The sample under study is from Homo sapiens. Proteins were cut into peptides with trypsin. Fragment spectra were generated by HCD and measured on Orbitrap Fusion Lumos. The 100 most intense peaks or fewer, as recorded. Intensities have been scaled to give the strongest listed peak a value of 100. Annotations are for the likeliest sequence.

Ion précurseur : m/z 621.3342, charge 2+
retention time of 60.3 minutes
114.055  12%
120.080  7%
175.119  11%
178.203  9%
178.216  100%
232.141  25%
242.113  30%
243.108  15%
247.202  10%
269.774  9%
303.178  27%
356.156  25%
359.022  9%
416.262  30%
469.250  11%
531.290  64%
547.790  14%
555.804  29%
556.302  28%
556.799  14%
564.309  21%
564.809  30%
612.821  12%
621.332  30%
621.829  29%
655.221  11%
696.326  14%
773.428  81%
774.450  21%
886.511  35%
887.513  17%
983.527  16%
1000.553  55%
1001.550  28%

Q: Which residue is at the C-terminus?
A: Arginine (R)

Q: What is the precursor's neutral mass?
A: 1240.654 Da, from (m/z − 1.00728) × 2.

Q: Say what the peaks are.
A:
- 114.06: b1
- 175.12: y1
- 232.14: y2
- 242.11: b2
- 243.11: int(QN)
- 303.18: y3
- 356.16: b3
- 416.26: y4
- 531.29: y5
- 555.80: y9-H2O²⁺
- 556.30: y9-H2O²⁺ iso1
- 556.80: y9-H2O²⁺ iso2
- 564.81: y9²⁺
- 612.82: p-NH3²⁺
- 621.33: p²⁺
- 621.83: p²⁺ iso1
- 773.43: y6
- 886.51: y7
- 887.51: y7 iso1
- 983.53: y8-NH3
- 1000.55: y8
- 1001.55: y8 iso1

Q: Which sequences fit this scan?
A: (+42.01)-AQNLK(+114.04)DLAGR, confident, 99%